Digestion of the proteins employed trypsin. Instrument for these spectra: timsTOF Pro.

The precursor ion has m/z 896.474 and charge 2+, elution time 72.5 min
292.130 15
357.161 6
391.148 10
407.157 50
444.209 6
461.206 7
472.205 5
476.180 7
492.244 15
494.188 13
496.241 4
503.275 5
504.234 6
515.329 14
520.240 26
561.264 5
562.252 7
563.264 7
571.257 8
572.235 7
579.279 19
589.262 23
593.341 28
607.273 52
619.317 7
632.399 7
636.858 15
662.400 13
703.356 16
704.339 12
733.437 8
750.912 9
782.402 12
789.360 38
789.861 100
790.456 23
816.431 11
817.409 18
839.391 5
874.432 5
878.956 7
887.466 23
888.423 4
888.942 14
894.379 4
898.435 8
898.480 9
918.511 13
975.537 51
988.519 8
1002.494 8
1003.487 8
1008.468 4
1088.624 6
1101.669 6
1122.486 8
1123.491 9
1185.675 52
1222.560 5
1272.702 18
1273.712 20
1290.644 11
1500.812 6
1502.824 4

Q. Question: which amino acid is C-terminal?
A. Arginine (R).

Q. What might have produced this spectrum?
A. YQDLSPIGQGAFGAVIR 99%

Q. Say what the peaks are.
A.
b2	292.130
b3	407.157
int. QDLS	444.209
a4	492.244
y5	515.329
b4	520.240
a5	579.279
b5-H2O	589.262
y12(2+)	593.341
b5	607.273
y13(2+)	636.858
y6	662.400
y7	733.437
y15(2+)	750.912
y8	790.456
b7	817.409
b8	874.432
prec-H2O(2+)	887.466
y9	918.511
y10	975.537
b9	1002.494
y11	1088.624
y12	1185.675
y13	1272.702
y13 13C	1273.712
y15	1500.812